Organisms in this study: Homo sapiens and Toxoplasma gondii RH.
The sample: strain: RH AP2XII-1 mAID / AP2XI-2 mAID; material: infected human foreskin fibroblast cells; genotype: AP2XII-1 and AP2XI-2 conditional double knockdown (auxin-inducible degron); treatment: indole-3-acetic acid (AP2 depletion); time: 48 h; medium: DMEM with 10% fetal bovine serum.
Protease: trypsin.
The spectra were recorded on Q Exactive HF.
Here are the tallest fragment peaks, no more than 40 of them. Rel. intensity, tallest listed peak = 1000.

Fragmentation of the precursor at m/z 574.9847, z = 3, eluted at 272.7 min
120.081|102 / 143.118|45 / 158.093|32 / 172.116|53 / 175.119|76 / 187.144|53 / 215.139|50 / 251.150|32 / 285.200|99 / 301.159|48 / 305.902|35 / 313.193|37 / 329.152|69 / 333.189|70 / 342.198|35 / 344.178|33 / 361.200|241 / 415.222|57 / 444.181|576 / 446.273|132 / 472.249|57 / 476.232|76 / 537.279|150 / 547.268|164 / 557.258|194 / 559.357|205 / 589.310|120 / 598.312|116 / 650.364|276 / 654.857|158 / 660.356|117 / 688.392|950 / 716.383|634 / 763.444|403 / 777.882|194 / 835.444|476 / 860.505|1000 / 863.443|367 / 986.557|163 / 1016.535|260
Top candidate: LRDSPFFPLLTNFR (0.99)
Modified residues: none | Molecular formula: C82H123N21O20 | Monoisotopic mass: 1721.9253 Da | Share of listed intensity explained: 45% | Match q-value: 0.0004
Ions assigned: 175.12 = y(1)+ +R, 537.28 = y(4)+ +TNF, 650.36 = y(5)+ +L, 763.44 = y(6)+ +L, 860.51 = y(7)+ +P, 472.25 = b(4)+, 716.38 = b(6)+ +PF, 863.44 = b(7)+ +F, 158.09 = y(1)-NH3+, 835.44 = a(7)+, 120.08 = F immonium